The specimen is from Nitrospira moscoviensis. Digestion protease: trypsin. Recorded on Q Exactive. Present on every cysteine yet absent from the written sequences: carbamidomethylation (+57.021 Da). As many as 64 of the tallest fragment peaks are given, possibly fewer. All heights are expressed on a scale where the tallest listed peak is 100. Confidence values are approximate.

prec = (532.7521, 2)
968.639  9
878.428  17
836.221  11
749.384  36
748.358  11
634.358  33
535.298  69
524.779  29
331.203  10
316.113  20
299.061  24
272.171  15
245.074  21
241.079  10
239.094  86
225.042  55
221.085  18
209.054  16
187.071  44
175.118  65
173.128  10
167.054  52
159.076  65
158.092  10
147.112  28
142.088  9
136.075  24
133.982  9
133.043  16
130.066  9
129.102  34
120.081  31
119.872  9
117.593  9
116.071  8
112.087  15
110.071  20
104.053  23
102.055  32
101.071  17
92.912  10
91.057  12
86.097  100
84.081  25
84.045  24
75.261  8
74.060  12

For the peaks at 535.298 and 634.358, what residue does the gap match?
The spacing of 99.060 matches valine (V), whose residue mass is 99.068.

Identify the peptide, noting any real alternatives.
1. DAEDVGFGVR (prob. 0.99)

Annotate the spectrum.
y_1	175.12
y_3	331.20
y_5	535.30
y_6	634.36
y_7	749.38
y_8	878.43
b_2	187.07
b_3	316.11
y_1-NH3	158.09
a_2	159.08
imm E-H2O	84.05
imm E	102.06
imm R-NH3	112.09
imm F	120.08

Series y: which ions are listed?
y1, y3, y5, y6, y7 and y8.

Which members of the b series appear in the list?
b2 and b3.

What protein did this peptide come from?
TldD/PmbA family protein (NITMOv2_4831, A0A0K2GK14), residues 49 to 58.

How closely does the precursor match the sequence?
The m/z calculates to 532.7540, so the error is -3.6 ppm.